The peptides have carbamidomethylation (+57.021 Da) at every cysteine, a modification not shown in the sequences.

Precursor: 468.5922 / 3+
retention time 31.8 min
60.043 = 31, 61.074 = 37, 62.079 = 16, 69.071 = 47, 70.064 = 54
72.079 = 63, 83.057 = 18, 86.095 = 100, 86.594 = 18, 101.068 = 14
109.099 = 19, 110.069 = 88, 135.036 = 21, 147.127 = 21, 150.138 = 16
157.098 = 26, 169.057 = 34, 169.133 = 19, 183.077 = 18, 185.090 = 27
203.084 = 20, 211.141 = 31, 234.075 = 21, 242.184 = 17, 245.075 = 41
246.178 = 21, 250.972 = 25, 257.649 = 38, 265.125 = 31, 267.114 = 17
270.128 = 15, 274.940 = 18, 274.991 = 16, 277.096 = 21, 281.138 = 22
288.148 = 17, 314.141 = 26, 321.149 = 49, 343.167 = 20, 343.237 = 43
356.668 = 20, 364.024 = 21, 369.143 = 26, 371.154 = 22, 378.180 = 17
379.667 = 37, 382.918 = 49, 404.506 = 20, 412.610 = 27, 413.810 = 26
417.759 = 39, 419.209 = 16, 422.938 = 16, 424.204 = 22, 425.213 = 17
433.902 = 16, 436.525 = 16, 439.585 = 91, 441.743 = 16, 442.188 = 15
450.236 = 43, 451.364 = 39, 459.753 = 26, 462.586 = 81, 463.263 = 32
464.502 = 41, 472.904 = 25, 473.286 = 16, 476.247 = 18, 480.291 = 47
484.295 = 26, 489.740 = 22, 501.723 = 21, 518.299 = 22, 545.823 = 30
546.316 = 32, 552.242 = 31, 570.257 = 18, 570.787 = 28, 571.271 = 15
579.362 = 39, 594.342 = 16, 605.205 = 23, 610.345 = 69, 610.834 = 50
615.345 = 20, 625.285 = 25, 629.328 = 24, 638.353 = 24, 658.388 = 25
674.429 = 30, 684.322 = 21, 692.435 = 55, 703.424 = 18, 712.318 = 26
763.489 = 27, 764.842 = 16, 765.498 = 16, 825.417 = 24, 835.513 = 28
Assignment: SPEGAQAALVHPVK
Posterior probability: 0.99
Modifications: none | Theoretical neutral mass: 1402.7569 Da | Precursor error: -1.5 ppm | Intensity explained: 36% | Bonds covered: 12 of 13 | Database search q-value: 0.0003 | Precursor neutral mass: 1402.755 Da | Residues whose order the peaks leave open: S1-P2
Marked peaks: P immonium = 70.064, V immonium = 72.079, L/I immonium = 86.095, H immonium = 110.069, a2+ = 157.098, b2+ = 185.090, y2+ = 246.178, y3+ = 343.237, b4+ = 371.154, y8++ = 417.759, b5+ = 442.188, precursor-H2O+++ = 462.586, y4-NH3+ = 463.263, y9-NH3++ = 473.286, y4+ = 480.291, y11++ = 545.823, b6-H2O+ = 552.242, b6+ = 570.257, b12-H2O++ = 570.787, y5+ = 579.362, y12++ = 610.345, b13++ = 629.328, y6+ = 692.435, b8+ = 712.318, y7+ = 763.489, b9+ = 825.417

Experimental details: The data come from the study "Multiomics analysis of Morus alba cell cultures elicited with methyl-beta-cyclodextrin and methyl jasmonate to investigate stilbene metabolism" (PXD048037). Sample source (organism): Morus alba. Recorded for this sample: material: suspension culture cells; extract: total protein, phenol extraction, tryptic digest; treatment: control (unelicited); time: 72 h. Protein cleavage by trypsin. The peptide ions were fragmented by CID; the mass spectrometer was 6550 iFunnel Q-TOF LC/MS.